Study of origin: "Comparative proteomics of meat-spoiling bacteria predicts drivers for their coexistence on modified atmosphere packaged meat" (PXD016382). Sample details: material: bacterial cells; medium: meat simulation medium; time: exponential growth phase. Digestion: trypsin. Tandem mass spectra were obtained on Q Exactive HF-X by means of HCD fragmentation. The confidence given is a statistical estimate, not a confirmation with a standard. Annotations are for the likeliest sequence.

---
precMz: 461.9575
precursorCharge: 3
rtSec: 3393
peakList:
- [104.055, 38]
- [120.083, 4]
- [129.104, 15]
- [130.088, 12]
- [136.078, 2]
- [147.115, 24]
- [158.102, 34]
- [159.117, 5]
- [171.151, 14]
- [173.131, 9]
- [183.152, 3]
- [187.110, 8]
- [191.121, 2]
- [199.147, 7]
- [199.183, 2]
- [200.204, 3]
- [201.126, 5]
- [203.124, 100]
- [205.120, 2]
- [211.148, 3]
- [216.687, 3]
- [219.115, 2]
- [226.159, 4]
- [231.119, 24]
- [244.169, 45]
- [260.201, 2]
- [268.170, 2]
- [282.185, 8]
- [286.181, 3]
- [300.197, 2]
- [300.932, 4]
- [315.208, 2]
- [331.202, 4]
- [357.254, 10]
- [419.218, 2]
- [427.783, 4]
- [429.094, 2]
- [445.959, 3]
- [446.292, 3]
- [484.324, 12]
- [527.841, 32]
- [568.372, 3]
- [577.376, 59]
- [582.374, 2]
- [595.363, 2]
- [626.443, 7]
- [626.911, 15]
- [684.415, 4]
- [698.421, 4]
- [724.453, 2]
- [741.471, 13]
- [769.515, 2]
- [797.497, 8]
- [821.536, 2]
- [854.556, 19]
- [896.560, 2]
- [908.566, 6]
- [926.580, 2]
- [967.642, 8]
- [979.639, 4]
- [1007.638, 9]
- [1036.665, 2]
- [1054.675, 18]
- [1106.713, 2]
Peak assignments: imm M (104.055); y1-H2O (129.104); y1-NH3 (130.088); y1 (147.115); VS-CO internal (159.117); VV-CO internal (171.151); SL-CO internal (173.131); LP-CO internal (183.152); VS internal (187.110); VV internal (199.147); SL internal (201.126); a2 (203.124); LP internal (211.148); b2 (231.119); y2 (260.201); VVS-H2O internal (268.170); VSL-H2O internal (282.185); VVS internal (286.181); VSL internal (300.197); y3 (357.254); y7++ (427.783); y8++ (484.324); y9++ (527.841); y10-H2O++ (568.372); y10++ (577.376); y5 (626.443); y11++ (626.911); y6 (741.471); y7 (854.556); y8 (967.642); y9-H2O (1036.665); y9 (1054.675)
Top hit: MVVSLLDRLPLK (high, 99%)
Modified residues: none; Elemental formula: C63H114N16O16S; Precursor error: +13.5 ppm; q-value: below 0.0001; Observed mass: 1382.851 Da